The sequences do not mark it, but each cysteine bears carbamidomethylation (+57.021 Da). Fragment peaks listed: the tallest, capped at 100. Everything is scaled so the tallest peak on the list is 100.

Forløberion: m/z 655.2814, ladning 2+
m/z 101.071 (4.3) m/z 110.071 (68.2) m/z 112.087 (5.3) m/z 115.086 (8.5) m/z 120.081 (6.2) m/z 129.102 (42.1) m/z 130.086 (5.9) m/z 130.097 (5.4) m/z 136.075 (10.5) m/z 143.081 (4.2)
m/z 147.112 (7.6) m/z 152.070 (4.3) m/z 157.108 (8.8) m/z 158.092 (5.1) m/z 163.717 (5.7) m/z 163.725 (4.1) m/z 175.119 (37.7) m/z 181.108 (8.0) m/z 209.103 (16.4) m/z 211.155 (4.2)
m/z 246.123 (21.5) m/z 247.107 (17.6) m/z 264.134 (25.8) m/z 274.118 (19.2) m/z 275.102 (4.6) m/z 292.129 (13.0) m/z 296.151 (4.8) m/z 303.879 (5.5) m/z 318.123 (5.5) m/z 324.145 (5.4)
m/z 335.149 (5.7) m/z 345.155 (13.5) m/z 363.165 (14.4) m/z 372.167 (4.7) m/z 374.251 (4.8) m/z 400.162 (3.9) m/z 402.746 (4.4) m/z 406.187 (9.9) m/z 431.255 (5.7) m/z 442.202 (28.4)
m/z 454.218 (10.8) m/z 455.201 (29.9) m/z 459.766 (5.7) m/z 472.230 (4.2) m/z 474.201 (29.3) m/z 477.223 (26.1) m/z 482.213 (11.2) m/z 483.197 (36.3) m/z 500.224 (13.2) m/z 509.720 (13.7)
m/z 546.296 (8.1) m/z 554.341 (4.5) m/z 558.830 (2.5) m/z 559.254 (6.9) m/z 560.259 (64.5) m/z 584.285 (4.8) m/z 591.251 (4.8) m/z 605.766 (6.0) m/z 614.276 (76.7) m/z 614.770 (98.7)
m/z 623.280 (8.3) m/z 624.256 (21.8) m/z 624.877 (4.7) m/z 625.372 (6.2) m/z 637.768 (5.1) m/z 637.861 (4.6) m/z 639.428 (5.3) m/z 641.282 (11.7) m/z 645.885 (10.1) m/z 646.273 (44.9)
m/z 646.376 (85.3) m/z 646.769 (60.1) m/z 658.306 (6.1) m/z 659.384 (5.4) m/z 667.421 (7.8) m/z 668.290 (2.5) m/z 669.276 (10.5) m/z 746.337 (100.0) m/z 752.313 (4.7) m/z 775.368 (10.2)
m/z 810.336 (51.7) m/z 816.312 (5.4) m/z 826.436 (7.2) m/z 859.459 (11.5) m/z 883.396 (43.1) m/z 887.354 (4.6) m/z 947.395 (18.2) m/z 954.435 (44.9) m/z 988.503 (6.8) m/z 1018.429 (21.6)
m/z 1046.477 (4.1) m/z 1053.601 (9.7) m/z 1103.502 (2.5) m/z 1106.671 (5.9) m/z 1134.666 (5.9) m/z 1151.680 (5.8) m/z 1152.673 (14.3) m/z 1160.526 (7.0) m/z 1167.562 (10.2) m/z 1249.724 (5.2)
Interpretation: QYAHWM(+15.99)AACR (99%)
Modifications: oxidation on M6
Formula: C56H80N18O15S2
Calculated mass: 1308.5492 Da
Cleavages seen: 9 of 9
From protein: Fermitin family homolog 2 (FERMT2, Q96AC1)
Position in protein: 463-472
Precursor neutral mass: 1308.548 Da
Order not fixed by the main ion series: none
Identified fragments: 175.12 is y1 | 335.15 is y2 | 406.19 is y3 | 477.22 is y4 | 624.26 is y5 | 810.34 is y6 | 947.40 is y7 | 474.20 is y7 2+ | 1018.43 is y8 | 509.72 is y8 2+ | 591.25 is y9 2+ | 292.13 is b2 | 363.17 is b3 | 500.22 is b4 | 157.11 is y1-H2O | 158.09 is y1-NH3 | 318.12 is y2-NH3 | 560.26 is y5-CH4SO | 746.34 is y6-CH4SO | 883.40 is y7-CH4SO | 442.20 is y7-CH4SO 2+ | 954.44 is y8-CH4SO | 559.25 is y9-CH4SO 2+ | 274.12 is b2-H2O | 275.10 is b2-NH3 | 345.16 is b3-H2O | 482.21 is b4-H2O | 483.20 is b4-NH3 | 668.29 is b5-H2O | 669.28 is b5-NH3 | 816.31 is b6-NH3 | 887.35 is b7-NH3 | 101.07 is a1 | 264.13 is a2 | 472.23 is a4 | 623.28 is parent-CH4SO 2+ | 646.27 is parent-H2O 2+ | 646.77 is parent-NH3 2+ | 372.17 is YAH internal | 110.07 is immonium H | 112.09 is immonium R-NH3 | 136.08 is immonium Y

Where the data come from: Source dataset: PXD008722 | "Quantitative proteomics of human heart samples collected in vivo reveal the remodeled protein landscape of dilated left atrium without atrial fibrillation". Organism(s): Homo sapiens. The sample: material: right atrium biopsy; clinical group: mitral valve regurgitation; fraction: 12. Digestion was done with trypsin. Peptides were fragmented with HCD and the spectra were recorded on Q Exactive.